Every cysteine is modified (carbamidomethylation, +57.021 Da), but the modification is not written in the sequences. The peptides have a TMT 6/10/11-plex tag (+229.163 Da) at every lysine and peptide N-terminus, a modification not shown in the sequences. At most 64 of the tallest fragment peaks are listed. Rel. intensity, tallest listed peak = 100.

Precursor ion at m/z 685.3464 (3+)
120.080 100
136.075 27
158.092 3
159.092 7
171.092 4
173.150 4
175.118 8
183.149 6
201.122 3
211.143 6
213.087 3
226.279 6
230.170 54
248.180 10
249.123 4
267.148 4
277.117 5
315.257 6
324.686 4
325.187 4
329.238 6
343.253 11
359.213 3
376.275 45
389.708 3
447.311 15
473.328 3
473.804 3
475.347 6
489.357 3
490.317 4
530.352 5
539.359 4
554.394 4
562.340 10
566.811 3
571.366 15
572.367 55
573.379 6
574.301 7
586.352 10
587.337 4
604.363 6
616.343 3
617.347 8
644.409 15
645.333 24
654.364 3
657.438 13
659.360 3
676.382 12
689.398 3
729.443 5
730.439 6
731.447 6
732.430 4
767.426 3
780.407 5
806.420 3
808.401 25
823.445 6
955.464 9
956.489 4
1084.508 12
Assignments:
y(1)+ 376.275
y(2)+ 447.311
y(3)+ 562.340
y(4)+ 676.382
y(5)+ 823.445
b(1)+ 359.213
b(3)+ 574.301
b(4)+ 645.333
b(5)+ 808.401
b(6)+ 955.464
b(7)+ 1084.508
y(4)-NH3+ 659.360
y(5)-NH3+ 806.420
a(4)+ 617.347
a(5)+ 780.407
internal FE-CO 249.123
internal FE 277.117
F immonium 120.080
Y immonium 136.075
whole tag 230.170
Putative peptide: ENTAYFEFFNDAK
Est. probability: 0.99
Modifications: only the fixed ones
Theoretical neutral mass: 2053.0199 Da
Precursor mass error: -1.2 ppm
Share of listed intensity explained: 56%
Cleavages seen: 11 of 12
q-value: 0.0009
Protein match: Dystonin (DST, Q03001)
Organism: Homo sapiens
Neutral mass: 2053.017 Da

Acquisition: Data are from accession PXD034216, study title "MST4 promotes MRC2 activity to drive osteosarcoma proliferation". Material from Homo sapiens was analysed. Conditions of this sample: strain: SaOS-2; material: osteosarcoma cells; tmt mix: MST4 overexpression and empty vector control, three replicates each. The enzyme used for digestion was trypsin. Fragmentation by HCD; spectra measured on Orbitrap Fusion.